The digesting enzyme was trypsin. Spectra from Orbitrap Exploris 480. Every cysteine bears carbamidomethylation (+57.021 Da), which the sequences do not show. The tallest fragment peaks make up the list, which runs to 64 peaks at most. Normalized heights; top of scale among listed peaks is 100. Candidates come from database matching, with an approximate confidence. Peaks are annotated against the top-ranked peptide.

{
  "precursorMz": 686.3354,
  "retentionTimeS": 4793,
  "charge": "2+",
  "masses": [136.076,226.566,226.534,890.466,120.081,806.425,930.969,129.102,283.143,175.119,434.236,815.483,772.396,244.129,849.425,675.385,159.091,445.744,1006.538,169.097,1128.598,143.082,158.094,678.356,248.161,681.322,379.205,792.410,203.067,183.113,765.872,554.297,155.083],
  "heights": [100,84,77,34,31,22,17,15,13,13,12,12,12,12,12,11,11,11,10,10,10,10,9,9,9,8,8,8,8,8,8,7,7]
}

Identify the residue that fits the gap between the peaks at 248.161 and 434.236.
The spacing of 186.075 matches tryptophan (W), whose residue mass is 186.079.

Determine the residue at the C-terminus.
K, lysine.

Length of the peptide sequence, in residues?
Length: 12 residues.

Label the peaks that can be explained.
129.102 y1-H2O
136.076 imm(Y)
159.091 imm(W)
203.067 b2
248.161 y2
434.236 y3
675.385 y6
806.425 y7
1006.538 y9

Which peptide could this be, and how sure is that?
SDYSLMAAVWTK (0.99)

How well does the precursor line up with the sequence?
We calculate m/z 686.3343, so the error is +1.6 ppm.

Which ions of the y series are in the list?
y2, y3, y6, y7 and y9.